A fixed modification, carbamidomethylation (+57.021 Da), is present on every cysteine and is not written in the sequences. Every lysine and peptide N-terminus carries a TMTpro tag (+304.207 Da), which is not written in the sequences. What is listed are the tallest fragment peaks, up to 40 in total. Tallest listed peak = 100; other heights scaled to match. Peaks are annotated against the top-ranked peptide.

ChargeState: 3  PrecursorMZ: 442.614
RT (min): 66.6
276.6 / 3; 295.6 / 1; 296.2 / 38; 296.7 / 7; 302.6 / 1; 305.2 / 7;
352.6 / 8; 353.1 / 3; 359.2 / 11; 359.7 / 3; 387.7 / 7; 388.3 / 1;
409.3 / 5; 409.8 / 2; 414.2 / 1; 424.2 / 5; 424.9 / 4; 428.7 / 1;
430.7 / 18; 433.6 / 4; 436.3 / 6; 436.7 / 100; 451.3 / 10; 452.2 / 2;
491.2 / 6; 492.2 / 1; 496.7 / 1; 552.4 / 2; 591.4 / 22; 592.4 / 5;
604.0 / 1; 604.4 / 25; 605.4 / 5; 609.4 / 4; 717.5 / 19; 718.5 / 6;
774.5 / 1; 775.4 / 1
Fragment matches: 451.3 y1 +K; 609.4 y3 +GT; 305.2 y3^2+; 491.2 b2 +AD; 604.4 b3 +L; 717.5 b4 +L; 359.2 b4^2+; 774.5 b5 +G; 387.7 b5^2+; 591.4 y3-H2O; 409.3 y5-H2O^2+; 436.7 prec-H2O^3+; 452.2 y1 13C; 492.2 b2 13C; 605.4 b3 13C; 718.5 b4 13C
Candidate: ADLLGTK
Confidence: very strong, 99%
Molecular formula: C47[13C]14H106N10[15N]4O17
Bonds covered: 5 of 6
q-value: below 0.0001
Taxon: Streptomyces formicae
Neutral mass: 1324.820 Da

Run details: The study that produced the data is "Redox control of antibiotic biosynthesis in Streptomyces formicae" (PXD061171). The biological source of the sample is Streptomyces formicae. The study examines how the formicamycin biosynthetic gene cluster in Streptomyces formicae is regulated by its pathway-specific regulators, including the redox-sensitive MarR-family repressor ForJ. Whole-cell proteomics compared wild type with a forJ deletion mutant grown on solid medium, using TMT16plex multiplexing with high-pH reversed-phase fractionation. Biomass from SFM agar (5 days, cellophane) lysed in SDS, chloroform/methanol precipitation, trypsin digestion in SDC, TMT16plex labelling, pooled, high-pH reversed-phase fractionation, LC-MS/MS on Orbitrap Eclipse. Recorded for this sample: material: whole-cell biomass; medium: SFM agar; time: 5 days growth. Digested with trypsin. Recorded with CID fragmentation (instrument: Orbitrap Eclipse). MS2 resolution: low (0.5 m/z tolerance).